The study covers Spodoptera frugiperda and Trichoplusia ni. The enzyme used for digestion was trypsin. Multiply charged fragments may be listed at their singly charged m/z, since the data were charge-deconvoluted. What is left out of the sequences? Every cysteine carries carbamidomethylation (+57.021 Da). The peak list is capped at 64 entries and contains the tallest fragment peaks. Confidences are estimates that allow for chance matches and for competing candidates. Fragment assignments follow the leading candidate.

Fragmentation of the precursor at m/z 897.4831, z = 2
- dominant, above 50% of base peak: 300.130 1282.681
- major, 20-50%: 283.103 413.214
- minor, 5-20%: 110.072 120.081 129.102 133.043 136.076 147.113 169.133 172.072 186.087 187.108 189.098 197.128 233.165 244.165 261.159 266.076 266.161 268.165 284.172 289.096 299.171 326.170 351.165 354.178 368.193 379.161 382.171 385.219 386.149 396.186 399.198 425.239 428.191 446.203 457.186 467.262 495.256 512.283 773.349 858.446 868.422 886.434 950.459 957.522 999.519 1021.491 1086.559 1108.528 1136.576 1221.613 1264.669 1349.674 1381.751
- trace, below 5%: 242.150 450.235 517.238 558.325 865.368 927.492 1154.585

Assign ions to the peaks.
b3 (300.130), y11 (1282.681), b4 (413.214), b3-17 (283.103), y12 (1381.751), y7 (858.446), int(PVE) (326.170), b4-17 (396.186), y2 (284.172), int(VPVE) (425.239), int(GQ) (186.087), y1 (147.113), y11-18 (1264.669), b2 (172.072), b5-17 (495.256), y1-18 (129.102), int(VP) (197.128), C(cam) immonium (133.043), H immonium (110.072), y9 (1086.559), int(VP-28) (169.133), a4 (385.219), y8 (957.522), b5 (512.283), int(GQI) (299.171), y2-18 (266.161), int(QI) (242.150)

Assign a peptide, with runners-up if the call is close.
NGQIVPVEVTCSLIHK [0.99]

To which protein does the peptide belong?
UMP-CMP kinase (LOC118266071, A0A9R0CZW3, Spodoptera frugiperda), residues 74 to 89 (not unique: other genes encoding it, 1).